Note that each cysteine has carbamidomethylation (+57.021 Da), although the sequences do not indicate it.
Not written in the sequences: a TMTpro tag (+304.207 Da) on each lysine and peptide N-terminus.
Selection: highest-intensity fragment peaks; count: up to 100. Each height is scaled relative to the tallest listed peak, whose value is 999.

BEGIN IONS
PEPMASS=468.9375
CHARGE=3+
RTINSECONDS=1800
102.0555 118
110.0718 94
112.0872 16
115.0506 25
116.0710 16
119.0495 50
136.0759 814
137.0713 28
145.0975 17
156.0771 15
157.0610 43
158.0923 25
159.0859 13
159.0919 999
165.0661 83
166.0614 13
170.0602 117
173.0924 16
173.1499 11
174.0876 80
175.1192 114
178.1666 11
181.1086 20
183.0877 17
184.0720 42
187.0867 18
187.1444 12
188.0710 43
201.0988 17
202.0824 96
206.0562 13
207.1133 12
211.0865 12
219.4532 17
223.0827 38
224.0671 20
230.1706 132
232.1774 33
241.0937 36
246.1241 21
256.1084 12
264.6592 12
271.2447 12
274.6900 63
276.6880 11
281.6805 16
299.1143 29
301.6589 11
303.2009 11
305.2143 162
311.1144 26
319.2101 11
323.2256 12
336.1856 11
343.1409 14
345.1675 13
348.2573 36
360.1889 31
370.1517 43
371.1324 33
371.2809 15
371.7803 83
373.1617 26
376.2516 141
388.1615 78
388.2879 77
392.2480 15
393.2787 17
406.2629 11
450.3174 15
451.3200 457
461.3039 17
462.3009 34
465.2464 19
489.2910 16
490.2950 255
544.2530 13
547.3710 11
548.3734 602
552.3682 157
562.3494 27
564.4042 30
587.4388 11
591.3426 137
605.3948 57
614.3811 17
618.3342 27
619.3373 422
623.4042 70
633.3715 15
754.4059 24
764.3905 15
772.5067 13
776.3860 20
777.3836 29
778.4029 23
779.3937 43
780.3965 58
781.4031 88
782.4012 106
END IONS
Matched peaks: [(451.3200, "y1 +K"), (552.3682, "y2 +T"), (276.6880, "y2++"), (623.4042, "y3 +A"), (376.2516, "b1 +A"), (490.2950, "b2 +N"), (619.3373, "b3 +E"), (782.4012, "b4 +Y"), (605.3948, "y3-H2O"), (303.2009, "y3-H2O++"), (764.3905, "b4-H2O"), (348.2573, "a1"), (462.3009, "a2"), (591.3426, "a3"), (754.4059, "a4"), (102.0555, "Imm-E"), (136.0759, "Imm-Y"), (305.2143, "tag ion")]
Best match: ANEYATK
Match confidence: 98%
Calculated monoisotopic mass: 1403.7906 Da
Mass error: +0.1 ppm
Order not shown by the fragments: none

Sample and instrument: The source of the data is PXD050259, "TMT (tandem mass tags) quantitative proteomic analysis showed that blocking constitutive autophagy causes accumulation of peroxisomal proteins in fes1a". Derived from Arabidopsis thaliana. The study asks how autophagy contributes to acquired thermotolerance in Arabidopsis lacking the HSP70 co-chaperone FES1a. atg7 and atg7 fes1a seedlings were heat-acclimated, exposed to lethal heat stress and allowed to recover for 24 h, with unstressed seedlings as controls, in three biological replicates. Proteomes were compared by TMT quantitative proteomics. Experimental condition: material: seedlings; medium: MS solid medium. Digestion enzyme: trypsin. Spectra were recorded on Q Exactive HF using HCD fragmentation.